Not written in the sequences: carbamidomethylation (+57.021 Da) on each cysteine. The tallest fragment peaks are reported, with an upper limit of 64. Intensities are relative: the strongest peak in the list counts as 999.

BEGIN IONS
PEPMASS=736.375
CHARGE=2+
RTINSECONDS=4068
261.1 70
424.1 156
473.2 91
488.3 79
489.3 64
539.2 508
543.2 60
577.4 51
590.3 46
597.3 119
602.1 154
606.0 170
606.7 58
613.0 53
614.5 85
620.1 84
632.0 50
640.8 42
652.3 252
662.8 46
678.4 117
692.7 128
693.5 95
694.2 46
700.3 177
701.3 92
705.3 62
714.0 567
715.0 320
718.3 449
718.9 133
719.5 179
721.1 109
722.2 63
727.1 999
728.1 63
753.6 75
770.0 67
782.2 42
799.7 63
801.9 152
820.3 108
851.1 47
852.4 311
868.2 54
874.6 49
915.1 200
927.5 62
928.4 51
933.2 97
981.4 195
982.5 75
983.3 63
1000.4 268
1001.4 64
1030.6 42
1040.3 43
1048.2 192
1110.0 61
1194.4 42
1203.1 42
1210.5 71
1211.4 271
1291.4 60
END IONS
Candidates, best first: {"FLTEELSLDQDR[+6.0201]": "very high, 99%"}
Calculated mass: 1470.7298 Da
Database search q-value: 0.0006
Neutral mass: 1470.735 Da
Order taken from the database: T3-E4, L6-S7, Q10-R12
Fragment matches: 424.1 is y3 | 539.2 is y4 | 652.3 is y5 | 852.4 is y7 | 981.4 is y8 | 1211.4 is y10 | 662.8 is y11^2 | 261.1 is b2 | 620.1 is b5 | 820.3 is b7 | 1194.4 is y10-NH3 | 597.3 is y10-H2O^2 | 473.2 is b4-H2O | 602.1 is b5-H2O | 705.3 is a6 | 727.1 is prec-H2O^2 | 982.5 is y8 iso1

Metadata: The sample originates from Mus musculus. Recorded for this sample: strain: TtT/GF; material: cultured cells; silac mix: vehicle (light) and SB431542 TGFβ receptor I inhibitor (heavy); fraction: fraction 1. Cleavage enzyme: trypsin. The measurements were made on LTQ Orbitrap. Fragment m/z values are accurate only to about 0.5.